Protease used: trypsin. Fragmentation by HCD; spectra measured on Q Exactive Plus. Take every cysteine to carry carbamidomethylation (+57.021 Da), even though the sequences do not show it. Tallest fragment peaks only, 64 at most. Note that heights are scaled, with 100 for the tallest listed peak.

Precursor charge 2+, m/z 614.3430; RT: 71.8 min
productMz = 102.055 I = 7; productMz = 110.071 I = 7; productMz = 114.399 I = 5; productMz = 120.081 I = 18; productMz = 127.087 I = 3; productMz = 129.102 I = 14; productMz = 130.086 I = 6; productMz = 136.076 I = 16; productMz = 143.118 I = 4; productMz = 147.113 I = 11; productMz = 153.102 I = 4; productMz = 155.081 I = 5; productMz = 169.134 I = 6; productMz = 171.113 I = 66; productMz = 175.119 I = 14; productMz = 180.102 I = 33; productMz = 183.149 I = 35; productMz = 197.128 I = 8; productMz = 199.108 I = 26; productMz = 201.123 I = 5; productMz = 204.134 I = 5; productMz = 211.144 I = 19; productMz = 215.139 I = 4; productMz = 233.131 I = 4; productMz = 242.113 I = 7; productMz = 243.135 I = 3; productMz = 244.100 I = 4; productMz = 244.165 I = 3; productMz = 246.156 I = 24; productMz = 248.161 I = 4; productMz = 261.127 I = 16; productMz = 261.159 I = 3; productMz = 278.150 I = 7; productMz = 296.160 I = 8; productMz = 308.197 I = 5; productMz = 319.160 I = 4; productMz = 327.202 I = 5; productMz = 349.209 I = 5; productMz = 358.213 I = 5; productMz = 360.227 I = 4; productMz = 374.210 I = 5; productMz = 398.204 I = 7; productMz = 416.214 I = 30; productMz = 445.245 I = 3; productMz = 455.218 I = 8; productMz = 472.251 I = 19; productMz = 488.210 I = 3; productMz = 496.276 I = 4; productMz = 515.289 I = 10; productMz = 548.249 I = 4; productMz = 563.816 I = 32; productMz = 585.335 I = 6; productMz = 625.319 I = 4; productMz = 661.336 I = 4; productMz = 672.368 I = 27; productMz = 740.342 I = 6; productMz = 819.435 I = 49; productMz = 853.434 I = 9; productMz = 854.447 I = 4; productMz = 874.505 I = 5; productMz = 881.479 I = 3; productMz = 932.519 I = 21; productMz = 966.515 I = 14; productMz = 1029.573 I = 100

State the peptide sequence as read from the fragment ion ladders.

Precursor m/z 614.3430, charge 2+, neutral mass 1226.671 Da.

Here is the y series, read from the C-terminus and starting from water plus a proton (19.018):
y1 175.119: +156.101 = R
y2 246.156: +71.037 = A
y4 472.251: +226.095 = a gap (could be E + P, in either order)
y5 585.335: +113.084 = L/I
y6 672.368: +87.033 = S
y7 819.435: +147.067 = F
y8 932.519: +113.084 = L/I
y9 1029.573: +97.054 = P
Mass difference, last y ion to MH+: 198.11 = a gap (could be P + T, in either order)

The b-ion series, read from the N-terminus, with a start of 1.007 (one proton):
b2 199.108: +198.101 = a gap (could be P + T, in either order)
b3 296.160: +97.052 = P

Result: <gap 198.101>PLFSL<gap 226.095>AR, incomplete where a mass is shown. Any L could be I.

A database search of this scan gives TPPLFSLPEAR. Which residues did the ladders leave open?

198.101 = TP (calculated 198.100)
226.095 = PE (calculated 226.095)
Calculated mass 1226.666 Da; observed 1226.671 Da.

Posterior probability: 99%
Annotated peaks:
  175.119 y1
  246.156 y2
  472.251 y4
  585.335 y5
  672.368 y6
  819.435 y7
  932.519 y8
  1029.573 y9
  515.289 y9 2+
  563.816 y10 2+
  199.108 b2
  296.160 b3
  278.150 b3-H2O
  171.113 a2
  183.149 PL-CO internal
  201.123 SL internal
  211.144 PL internal
  261.159 LF internal
  308.197 PPL internal
  358.213 PLF internal
  445.245 PLFS internal
  102.055 E immonium
  120.081 F immonium